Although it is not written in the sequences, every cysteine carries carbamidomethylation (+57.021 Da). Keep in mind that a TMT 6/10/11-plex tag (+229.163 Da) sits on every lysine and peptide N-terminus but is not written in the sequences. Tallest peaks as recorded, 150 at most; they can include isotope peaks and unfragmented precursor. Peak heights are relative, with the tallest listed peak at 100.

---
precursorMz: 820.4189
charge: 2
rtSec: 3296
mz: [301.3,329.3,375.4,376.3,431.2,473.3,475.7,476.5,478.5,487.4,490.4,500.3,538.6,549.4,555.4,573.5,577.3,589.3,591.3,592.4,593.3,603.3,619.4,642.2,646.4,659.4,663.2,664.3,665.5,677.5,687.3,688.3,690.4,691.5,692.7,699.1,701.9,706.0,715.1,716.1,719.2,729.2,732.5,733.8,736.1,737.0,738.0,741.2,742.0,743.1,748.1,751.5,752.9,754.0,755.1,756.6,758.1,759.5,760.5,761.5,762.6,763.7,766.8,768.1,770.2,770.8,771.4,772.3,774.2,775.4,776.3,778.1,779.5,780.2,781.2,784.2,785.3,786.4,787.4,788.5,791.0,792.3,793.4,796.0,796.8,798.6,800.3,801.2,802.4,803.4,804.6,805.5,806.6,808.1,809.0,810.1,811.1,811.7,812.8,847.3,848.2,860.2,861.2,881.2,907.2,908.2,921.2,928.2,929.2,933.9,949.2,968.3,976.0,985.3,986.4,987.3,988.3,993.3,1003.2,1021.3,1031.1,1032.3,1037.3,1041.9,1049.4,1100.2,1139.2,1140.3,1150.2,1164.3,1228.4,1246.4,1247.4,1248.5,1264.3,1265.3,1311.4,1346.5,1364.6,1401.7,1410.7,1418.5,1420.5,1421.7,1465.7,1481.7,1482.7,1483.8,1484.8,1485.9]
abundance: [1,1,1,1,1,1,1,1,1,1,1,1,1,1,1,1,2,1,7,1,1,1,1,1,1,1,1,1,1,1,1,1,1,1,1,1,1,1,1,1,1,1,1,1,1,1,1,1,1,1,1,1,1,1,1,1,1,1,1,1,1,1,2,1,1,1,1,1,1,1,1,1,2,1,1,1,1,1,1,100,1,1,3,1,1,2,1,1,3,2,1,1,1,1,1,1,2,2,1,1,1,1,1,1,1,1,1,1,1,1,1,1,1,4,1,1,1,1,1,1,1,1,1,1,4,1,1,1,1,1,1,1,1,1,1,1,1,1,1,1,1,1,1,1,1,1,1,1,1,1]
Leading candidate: VFDQQSSPM[+15.9949]VTR
Reliability: 0.90
Other candidates: n/a
Mods: oxidation on M9
Elemental formula: C67[13C]4H115N18[15N]O23S
Monoisotopic mass: 1638.8238 Da
Backbone bonds with an ion: 2 of 11
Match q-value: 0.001
From protein: Phosphatidylinositol 3,4,5-trisphosphate 5-phosphatase 2 (INPPL1, O15357)
Position in protein: 235-246
Protein's organism: Homo sapiens
Order not shown by the fragments: V1-D3, S6-R12
Ions assigned:
591.3  b3
1049.4  y9
793.4  y7
592.4  b3 M+1

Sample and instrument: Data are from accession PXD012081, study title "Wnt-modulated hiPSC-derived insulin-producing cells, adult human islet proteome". The sample was taken from Homo sapiens. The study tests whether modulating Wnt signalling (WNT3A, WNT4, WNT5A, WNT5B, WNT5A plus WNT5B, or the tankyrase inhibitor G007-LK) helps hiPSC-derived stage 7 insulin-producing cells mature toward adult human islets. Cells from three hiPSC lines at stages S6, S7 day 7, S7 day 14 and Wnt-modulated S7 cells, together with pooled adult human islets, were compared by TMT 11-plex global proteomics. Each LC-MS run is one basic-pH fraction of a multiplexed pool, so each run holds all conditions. Sample details: run type: fraction series; material: hiPSC-derived pancreatic endocrine cells and adult pancreatic islets (mixed in TMT pool); extract: basic pH reversed-phase peptide fraction. Proteins were cut into peptides with trypsin. Spectra from Orbitrap Fusion, fragmentation method CID. The fragment scans are low resolution (about ±0.5 m/z).